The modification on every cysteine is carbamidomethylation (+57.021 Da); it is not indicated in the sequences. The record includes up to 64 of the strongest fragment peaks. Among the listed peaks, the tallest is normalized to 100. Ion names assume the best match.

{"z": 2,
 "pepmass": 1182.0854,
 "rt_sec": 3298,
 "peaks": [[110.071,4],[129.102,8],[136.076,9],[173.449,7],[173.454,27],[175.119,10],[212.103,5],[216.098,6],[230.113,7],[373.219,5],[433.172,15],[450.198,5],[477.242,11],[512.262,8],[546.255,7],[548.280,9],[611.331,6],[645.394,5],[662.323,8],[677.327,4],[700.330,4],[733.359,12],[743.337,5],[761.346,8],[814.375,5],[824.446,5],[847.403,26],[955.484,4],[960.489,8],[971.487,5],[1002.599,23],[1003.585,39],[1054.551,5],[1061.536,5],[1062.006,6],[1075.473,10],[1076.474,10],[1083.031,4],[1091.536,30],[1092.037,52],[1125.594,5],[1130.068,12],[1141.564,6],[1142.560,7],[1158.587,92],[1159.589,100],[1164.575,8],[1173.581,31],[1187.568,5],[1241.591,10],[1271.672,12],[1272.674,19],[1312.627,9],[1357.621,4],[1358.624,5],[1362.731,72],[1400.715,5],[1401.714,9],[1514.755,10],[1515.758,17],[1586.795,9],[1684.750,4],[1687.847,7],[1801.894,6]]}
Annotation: 175.119 is y1, 477.242 is y4, 548.280 is y5, 662.323 is y6, 733.359 is y7, 847.403 is y8, 960.489 is y9, 1061.536 is y10, 1158.587 is y11, 1271.672 is y12, 1400.715 is y13, 1514.755 is y14, 230.113 is b2, 450.198 is b4, 677.327 is b6, 1141.564 is y11-NH3, 212.103 is b2-H2O, 433.172 is b4-NH3, 546.255 is b5-NH3, 761.346 is b7-NH3, 1075.473 is b10-NH3, 1187.568 is b11-H2O, 1173.581 is precursor-NH3(2+), 136.076 is Y immonium, 1076.474 is b10-NH3 iso1, 1142.560 is y11-NH3 iso1, 1159.589 is y11 iso1, 1515.758 is y14 iso1
Plausible peptides: {"QTYGLNTANELPTLNANASNTR": 0.99}
Modifications: none
Monoisotopic mass: 2362.1513 Da
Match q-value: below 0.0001
Protein match: RND efflux system, outer membrane lipoprotein CmeC (SMUL_0826, A0AA86AKV1)
Position in protein: 81-102
Protein's organism: Sulfurospirillum multivorans
Measured neutral mass: 2362.156 Da

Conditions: Species in the dataset: Sulfurospirillum multivorans and Sulfurospirillum cavolei NBRC 109482. Digested with trypsin. Precursors were fragmented using HCD; instrument: Orbitrap Fusion.